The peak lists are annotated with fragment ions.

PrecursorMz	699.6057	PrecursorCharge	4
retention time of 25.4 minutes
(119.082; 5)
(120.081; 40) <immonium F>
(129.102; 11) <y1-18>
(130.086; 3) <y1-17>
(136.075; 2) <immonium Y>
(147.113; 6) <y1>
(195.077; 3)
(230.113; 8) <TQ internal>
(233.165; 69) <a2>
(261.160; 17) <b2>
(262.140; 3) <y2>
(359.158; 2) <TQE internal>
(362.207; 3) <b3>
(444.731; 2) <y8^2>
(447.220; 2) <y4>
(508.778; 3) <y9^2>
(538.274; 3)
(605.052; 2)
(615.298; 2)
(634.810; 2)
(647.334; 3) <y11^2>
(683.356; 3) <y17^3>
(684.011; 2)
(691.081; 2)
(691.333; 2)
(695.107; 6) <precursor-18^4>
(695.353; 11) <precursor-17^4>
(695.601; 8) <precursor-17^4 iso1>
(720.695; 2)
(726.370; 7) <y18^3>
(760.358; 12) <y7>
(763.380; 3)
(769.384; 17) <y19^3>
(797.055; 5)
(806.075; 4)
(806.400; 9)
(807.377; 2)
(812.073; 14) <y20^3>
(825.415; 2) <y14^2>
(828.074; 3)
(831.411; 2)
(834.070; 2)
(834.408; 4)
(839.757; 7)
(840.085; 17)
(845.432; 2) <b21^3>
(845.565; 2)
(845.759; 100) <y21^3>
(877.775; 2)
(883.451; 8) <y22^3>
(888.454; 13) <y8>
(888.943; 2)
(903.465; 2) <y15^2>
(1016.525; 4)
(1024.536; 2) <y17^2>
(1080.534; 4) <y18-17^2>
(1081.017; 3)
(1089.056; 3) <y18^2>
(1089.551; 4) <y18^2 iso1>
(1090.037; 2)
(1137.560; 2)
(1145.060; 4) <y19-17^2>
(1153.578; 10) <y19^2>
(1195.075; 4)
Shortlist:
* FITQEEIERINENYKKGQQNADK | firm
Elemental formula: C120H191N35O42; Calculated mass: 2794.3886 Da; Precursor mass error: +1.8 ppm; Explained intensity: 79%; Precursor neutral mass: 2794.394 Da

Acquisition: Species: Akkermansia muciniphila ATCC BAA-835. Recorded for this sample: strain: MucT (ATCC BAA-835); material: cells; medium: basal medium; treatment: vehicle control; time: 12 h. The protein sample was treated with trypsin for digestion. The instrument was Orbitrap Exploris 480, and the fragmentation method was HCD.